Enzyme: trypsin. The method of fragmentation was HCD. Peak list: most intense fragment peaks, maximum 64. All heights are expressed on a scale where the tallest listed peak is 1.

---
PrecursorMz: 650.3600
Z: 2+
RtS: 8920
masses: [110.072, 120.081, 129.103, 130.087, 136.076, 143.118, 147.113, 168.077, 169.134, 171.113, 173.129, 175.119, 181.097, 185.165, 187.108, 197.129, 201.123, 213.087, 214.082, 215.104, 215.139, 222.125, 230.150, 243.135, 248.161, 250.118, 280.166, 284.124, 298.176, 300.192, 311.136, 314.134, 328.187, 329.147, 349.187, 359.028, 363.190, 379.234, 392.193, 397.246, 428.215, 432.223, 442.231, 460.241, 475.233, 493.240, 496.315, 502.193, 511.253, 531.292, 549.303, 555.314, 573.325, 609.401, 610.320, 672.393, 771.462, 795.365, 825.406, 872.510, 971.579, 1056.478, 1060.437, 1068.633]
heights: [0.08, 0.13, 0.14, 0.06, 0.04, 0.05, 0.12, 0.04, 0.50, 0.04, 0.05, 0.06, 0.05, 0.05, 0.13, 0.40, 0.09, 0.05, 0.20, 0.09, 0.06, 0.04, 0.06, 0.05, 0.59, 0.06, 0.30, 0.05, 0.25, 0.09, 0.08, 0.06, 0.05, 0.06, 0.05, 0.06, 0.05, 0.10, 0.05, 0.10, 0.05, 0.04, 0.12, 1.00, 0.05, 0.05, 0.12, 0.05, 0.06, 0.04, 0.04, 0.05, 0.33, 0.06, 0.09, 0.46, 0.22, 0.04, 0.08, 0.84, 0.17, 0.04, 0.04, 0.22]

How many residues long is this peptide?
Peptide length = 12 residues.

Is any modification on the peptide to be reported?
Yes, the following: carbamylation on the N-terminus.

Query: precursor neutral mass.
The calculation (m/z − 1.00728) × 2 returns 1298.705 Da.

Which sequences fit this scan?
[+43.0058]-STPVTVVLPDTK, probability 0.99

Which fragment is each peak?
y1-H2O = 129.103; y1-NH3 = 130.087; y1 = 147.113; int PV-CO = 169.134; int VT-CO = 173.129; int PV = 197.129; int VT = 201.123; int PD = 213.087; b2-H2O = 214.082; y2-H2O = 230.150; y2 = 248.161; int TPV-H2O = 280.166; int TPV = 298.176; int VTV = 300.192; b3-H2O = 311.136; int PDT = 314.134; y6-NH3++ = 328.187; b3 = 329.147; y3 = 363.190; int PVTV = 397.246; b4 = 428.215; y4-H2O = 442.231; y4 = 460.241; int PVTVV = 496.315; b5-H2O = 511.253; y5-H2O = 555.314; y5 = 573.325; int PVTVVL = 609.401; b6-H2O = 610.320; y6 = 672.393; y7 = 771.462; y8 = 872.510; y9 = 971.579; y10 = 1068.633

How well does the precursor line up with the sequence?
The calculated value is m/z 650.3614, and the resulting error is -2.1 ppm.